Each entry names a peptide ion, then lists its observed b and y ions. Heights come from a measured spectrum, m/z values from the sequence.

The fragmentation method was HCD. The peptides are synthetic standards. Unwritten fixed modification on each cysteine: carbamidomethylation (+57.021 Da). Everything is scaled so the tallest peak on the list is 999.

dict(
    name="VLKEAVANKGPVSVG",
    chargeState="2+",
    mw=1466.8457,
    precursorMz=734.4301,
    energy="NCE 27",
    mz_values=[175.108,213.160,262.140,341.255,413.245,458.261,470.297,505.803,515.282,541.334,554.330,603.864,628.354,640.403,643.377,647.380,684.896,696.914,711.440,757.420,825.483,828.457,927.526,953.578,998.563,1010.599,1127.605,1206.720,1255.700,1293.753],
    intensity_values=[53,169,103,135,23,99,352,24,132,366,77,435,999,456,122,468,166,512,200,255,106,541,320,107,386,66,387,147,128,23],
    annotation=["y2+","b2+","y3+","b3+","b8++","y5+","b4+","b10++","y6+","b5+","b11++","b12++","y13++","b6+","y7+","b13++","y14++","b14++","b7+","y8+","b8+","y9+","y10+","b9+","y11+","b10+","y12+","b12+","y13+","b13+"]
)

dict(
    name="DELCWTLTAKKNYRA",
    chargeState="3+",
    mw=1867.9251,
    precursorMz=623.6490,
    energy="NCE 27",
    mz_values=[245.077,326.182,358.161,390.230,409.219,425.748,476.272,518.192,523.262,532.814,583.338,651.357,676.378,756.393,779.452,812.935,850.489,951.537,1064.621,1165.669],
    intensity_values=[548,8,114,12,8,22,56,30,32,71,242,45,641,999,29,611,29,37,15,12],
    annotation=["b2+","y5++","b3+","y6++","y3+","y7++","y8++","b4+","y4+","y9++","y10++","y5+","y11++","y12++","y6+","y13++","y7+","y8+","y9+","y10+"]
)

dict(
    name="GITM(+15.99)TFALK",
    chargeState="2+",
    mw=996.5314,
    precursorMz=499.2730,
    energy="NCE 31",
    mz_values=[147.113,171.113,260.197,272.160,331.234,363.696,414.220,478.302,579.350,726.385,827.433],
    intensity_values=[273,293,170,90,150,20,357,174,525,318,999],
    annotation=["y1+","b2+","y2+","b3+","y3+","y6++","y7++","y4+","y5+","y6+","y7+"]
)

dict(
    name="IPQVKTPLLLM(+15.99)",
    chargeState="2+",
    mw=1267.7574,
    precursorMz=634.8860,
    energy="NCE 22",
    mz_values=[166.053,211.144,279.137,339.203,392.221,438.271,439.279,495.821,505.305,529.818,552.363,566.366,578.344,602.358,667.414,703.406,764.466,831.501,877.551,930.569,990.635,1058.628,1103.719,1155.681],
    intensity_values=[271,69,280,38,63,67,19,89,5,79,276,33,999,63,59,36,9,81,73,60,196,83,168,14],
    annotation=["y1+","b2+","y2+","b3+","y3+","b4+","b8++","b9++","y4+","y9++","b10++","b5+","y10++","y5+","b6+","y6+","b7+","y7+","b8+","y8+","b9+","y9+","b10+","y10+"]
)

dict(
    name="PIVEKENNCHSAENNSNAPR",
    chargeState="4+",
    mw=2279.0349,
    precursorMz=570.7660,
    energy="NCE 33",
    mz_values=[172.108,175.119,211.144,272.172,310.213,343.209,407.861,436.872,439.255,451.210,457.252,460.551,503.565,541.579,544.284,567.350,579.593,611.288,614.603,646.618,654.804,658.327,670.297,690.322,690.640,696.393,728.335,754.844,772.370,811.865,857.353,868.886,901.412,921.401,972.449,1059.481],
    intensity_values=[21,216,536,497,125,599,94,117,112,25,999,22,127,126,618,20,52,96,21,23,93,221,19,105,95,23,59,216,110,344,68,111,60,78,28,26],
    annotation=["y3++","y1+","b2+","y2+","b3+","y3+","b10+++","b11+++","b4+","y8++","y4+","b12+++","b13+++","b14+++","y5+","b5+","b15+++","b10++","y16+++","b17+++","b11++","y6+","b18+++","b12++","y18+++","b6+","y19+++","b13++","y7+","b14++","y15++","b15++","y8+","y16++","y9+","y10+"]
)